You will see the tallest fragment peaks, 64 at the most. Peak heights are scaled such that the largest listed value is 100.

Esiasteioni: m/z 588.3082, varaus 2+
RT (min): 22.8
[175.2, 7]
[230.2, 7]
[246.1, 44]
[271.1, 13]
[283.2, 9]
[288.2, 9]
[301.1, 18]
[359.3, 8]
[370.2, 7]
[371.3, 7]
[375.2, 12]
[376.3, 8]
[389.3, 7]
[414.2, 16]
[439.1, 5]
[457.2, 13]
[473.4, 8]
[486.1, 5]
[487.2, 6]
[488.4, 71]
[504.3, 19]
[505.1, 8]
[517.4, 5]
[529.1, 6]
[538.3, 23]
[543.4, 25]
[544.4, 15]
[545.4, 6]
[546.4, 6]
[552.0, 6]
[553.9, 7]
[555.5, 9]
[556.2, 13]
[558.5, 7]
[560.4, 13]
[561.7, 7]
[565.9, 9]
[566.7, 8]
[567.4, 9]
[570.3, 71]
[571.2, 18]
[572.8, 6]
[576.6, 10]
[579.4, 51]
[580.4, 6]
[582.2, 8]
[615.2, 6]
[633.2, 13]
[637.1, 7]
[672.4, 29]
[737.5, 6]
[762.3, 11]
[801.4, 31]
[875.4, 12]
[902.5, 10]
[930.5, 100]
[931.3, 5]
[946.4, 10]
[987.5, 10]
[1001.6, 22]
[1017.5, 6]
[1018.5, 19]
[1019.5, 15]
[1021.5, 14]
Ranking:
#1 [+229.1629]-AIEEEEAR - very high
Mods: a TMT 6/10/11-plex tag on the N-terminus; Precursor mass error: -1.2 ppm; Intensity explained: 44%; Cleavages seen: 7 of 7; From protein: Centrosomal protein of 164 kDa (CEP164, Q9UPV0); Location: 654-661; Organism: Homo sapiens; Stretches of unproven order: none
Peaks accounted for:
y1: 175.2
y2: 246.1
y3: 375.2
y4: 504.3
y5: 633.2
y6: 762.3
y7: 875.4
b1: 301.1
b2: 414.2
b3: 543.4
b4: 672.4
b5: 801.4
b6: 930.5
b7: 1001.6
y4-NH3: 487.2
y5-H2O: 615.2
a6: 902.5
precursor-H2O^2: 579.4

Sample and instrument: Origin (species): Homo sapiens. Peptides were generated by digestion with trypsin. How were the spectra acquired? On Orbitrap Fusion Lumos, using CID. MS2 resolution: low (0.5 m/z tolerance).